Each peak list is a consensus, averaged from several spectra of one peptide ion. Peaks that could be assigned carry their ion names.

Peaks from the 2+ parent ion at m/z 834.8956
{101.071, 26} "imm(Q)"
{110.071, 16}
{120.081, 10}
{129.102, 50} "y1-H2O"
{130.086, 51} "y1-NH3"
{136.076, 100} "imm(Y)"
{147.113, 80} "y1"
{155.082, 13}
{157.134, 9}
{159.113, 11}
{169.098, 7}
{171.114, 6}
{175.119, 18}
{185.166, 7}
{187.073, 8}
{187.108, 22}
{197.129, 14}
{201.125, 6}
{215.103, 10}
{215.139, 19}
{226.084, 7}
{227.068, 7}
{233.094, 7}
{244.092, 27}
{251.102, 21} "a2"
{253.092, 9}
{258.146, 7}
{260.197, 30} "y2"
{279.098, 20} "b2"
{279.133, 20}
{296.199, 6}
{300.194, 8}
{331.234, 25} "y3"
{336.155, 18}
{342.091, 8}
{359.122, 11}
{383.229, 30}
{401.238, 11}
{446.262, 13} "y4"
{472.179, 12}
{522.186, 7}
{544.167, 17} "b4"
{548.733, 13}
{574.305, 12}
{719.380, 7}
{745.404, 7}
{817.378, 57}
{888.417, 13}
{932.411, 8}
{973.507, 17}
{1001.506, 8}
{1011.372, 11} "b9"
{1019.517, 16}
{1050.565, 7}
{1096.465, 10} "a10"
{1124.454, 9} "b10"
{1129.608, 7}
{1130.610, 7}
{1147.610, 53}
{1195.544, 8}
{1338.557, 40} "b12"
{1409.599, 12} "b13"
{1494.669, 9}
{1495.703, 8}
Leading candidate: YDQDPANQGIVDALK + a sodium ion in place of a proton (+21.982 Da) (site open) [99%]
Taxon: Escherichia coli

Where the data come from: Taxon: Escherichia coli. The method of fragmentation was HCD.